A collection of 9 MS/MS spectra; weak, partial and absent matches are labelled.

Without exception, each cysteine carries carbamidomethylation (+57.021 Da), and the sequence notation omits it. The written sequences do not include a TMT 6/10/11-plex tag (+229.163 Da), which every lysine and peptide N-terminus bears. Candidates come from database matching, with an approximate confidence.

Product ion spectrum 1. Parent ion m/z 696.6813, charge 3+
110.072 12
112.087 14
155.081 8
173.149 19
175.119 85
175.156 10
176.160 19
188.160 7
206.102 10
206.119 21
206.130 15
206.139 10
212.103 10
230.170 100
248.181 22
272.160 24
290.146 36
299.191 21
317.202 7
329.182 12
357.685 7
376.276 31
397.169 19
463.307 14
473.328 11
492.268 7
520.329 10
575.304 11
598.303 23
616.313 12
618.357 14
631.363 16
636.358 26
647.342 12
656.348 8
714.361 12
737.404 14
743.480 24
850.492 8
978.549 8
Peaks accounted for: none made
Top candidate: not identified

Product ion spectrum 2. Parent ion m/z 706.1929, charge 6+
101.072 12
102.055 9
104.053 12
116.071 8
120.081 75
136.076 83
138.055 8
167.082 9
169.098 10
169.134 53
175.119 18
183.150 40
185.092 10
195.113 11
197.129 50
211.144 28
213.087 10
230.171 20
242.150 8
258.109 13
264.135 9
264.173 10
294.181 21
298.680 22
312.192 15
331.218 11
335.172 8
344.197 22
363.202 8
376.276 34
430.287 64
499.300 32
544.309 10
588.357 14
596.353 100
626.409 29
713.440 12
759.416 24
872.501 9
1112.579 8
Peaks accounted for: none made
Top candidate: not identified

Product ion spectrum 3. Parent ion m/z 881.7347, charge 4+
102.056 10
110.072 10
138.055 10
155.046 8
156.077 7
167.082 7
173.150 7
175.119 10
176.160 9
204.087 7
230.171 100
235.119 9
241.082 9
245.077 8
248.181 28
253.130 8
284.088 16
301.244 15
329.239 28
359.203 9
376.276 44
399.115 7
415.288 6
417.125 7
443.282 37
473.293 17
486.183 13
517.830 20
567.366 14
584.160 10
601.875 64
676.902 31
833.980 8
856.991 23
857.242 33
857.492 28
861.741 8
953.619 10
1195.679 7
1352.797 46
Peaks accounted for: none made
Top candidate: unknown

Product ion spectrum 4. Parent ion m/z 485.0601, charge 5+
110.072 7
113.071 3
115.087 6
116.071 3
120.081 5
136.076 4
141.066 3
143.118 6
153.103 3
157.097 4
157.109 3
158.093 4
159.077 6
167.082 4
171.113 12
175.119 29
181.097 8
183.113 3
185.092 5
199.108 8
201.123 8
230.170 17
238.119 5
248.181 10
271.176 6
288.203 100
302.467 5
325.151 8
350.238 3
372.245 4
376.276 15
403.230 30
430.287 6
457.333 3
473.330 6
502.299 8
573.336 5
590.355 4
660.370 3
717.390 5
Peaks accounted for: none made
Top candidate: no peptide assigned

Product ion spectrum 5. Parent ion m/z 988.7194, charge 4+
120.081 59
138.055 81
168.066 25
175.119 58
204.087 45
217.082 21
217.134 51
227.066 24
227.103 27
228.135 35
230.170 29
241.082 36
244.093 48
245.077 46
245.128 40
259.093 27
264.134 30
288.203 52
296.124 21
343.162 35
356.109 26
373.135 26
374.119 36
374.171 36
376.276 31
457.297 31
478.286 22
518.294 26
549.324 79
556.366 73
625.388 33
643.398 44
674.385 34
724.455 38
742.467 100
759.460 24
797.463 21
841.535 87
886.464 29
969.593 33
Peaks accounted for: none made
Top candidate: none found

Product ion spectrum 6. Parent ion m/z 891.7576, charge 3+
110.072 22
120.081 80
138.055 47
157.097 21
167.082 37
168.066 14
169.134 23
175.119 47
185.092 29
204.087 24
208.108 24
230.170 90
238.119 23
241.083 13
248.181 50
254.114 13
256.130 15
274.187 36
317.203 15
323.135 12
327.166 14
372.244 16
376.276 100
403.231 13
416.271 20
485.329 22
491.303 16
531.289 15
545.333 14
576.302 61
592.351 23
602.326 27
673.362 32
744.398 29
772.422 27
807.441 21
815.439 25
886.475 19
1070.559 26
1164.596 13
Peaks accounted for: none made
Top candidate: unassigned

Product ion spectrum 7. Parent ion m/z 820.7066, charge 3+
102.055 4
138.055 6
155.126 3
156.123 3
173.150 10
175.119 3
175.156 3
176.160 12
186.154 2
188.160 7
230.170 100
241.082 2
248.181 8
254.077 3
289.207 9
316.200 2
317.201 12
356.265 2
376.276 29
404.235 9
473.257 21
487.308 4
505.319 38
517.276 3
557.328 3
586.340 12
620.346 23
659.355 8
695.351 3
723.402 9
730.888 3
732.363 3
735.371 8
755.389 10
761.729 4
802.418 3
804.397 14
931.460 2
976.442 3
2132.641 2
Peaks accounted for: 376.276 (y1 +K); 505.319 (y2 +E); 620.346 (y3 +D); 735.371 (y4 +D); 317.201 (b1 +S); 404.235 (b2 +S); 487.308 (y2-H2O); 804.397 (y5-H3PO4); 976.442 (y7-H3PO4); 473.257 (b3-H3PO4); 586.340 (b4-H3PO4); 802.418 (b6-H3PO4); 931.460 (b7-H3PO4); 730.888 (b10-H3PO4++); 289.207 (a1); 659.355 (internal EKGD); 102.055 (immonium E); 230.170 (intact tag)
Top candidate: SSS[Phospho]ISEEKGDS[Phospho]DDEK (confidence 0.80); or SSSIS[Phospho]EEKGDS[Phospho]DDEK (confidence 0.20)
The fragments leave the site open.

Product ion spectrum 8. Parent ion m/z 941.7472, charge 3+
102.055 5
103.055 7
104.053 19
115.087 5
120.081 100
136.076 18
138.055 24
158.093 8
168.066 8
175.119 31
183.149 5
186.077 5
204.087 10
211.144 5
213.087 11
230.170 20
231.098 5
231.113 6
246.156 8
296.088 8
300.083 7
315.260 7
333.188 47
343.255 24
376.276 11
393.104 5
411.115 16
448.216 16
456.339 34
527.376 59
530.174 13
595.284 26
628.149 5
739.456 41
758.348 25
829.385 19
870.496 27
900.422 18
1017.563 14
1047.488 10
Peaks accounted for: none made
Top candidate: not identified

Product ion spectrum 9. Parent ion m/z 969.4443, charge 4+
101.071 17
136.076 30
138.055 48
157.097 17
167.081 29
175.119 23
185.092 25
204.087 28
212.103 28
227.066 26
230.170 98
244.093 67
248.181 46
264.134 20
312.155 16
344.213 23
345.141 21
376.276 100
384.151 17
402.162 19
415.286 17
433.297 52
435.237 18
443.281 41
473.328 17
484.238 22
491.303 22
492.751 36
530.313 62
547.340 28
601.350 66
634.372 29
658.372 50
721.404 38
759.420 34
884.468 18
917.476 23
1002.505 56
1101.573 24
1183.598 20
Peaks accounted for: none made
Top candidate: unknown

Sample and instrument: Origin (species): Homo sapiens. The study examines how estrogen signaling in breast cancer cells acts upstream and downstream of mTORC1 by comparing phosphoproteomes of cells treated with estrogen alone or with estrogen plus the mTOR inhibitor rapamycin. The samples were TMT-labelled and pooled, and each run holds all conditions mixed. Cells digested with trypsin, TMT-labelled, phosphopeptide-enriched and fractionated; LC-MS/MS on a Q Exactive. The mass spectrometer used for acquisition was Q Exactive.